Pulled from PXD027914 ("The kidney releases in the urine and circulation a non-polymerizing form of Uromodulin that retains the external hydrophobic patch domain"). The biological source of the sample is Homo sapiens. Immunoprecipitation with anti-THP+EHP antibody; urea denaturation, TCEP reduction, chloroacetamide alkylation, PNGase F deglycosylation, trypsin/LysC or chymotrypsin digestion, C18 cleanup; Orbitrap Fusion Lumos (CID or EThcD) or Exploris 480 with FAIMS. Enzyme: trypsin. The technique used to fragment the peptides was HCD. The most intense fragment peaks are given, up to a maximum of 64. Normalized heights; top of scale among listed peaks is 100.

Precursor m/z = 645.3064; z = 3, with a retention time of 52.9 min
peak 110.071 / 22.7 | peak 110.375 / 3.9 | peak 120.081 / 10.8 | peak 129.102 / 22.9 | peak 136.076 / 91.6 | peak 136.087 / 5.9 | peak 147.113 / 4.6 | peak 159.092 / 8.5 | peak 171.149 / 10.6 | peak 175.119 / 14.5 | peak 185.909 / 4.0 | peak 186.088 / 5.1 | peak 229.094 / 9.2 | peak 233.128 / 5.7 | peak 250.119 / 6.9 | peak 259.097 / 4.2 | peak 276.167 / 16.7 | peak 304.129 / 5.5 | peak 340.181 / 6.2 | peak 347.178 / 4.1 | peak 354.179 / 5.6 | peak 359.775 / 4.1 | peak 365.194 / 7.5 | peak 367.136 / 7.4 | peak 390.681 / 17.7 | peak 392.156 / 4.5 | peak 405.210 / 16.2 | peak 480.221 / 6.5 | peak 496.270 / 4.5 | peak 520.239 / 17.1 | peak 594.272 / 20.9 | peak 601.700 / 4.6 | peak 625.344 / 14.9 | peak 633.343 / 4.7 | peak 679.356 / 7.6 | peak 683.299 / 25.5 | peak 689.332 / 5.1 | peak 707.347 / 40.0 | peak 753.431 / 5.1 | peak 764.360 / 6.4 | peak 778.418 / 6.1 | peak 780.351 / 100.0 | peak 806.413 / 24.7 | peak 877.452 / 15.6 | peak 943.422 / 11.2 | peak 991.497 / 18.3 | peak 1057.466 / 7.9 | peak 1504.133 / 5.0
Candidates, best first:
1. NLHGGDLVANYPYDETR	0.99
Formula: C84H124N24O29
Monoisotopic mass: 1932.8966 Da
Precursor error: +0.4 ppm
Cleavages seen: 12 of 16
From protein: Carboxypeptidase E (CPE, P16870)
Species: Homo sapiens
Observed mass: 1932.897 Da
Cleavage: one end was not made by the enzyme
Order taken from the database: N1-H3, G4-D6
Annotated peaks: {"y1": 175.119, "y2": 276.167, "y3": 405.210, "y4": 520.239, "y5": 683.299, "y6": 780.351, "y6^2": 390.681, "y7": 943.422, "y8": 1057.466, "b3": 365.194, "b6": 594.272, "b7": 707.347, "b7^2": 354.179, "b8": 806.413, "b9": 877.452, "b10": 991.497, "b3-H2O": 347.178, "b7-H2O": 689.332, "a7": 679.356, "a8": 778.418, "int. AN": 186.088, "int. HGGD": 367.136, "H immonium": 110.071, "Y immonium": 136.076}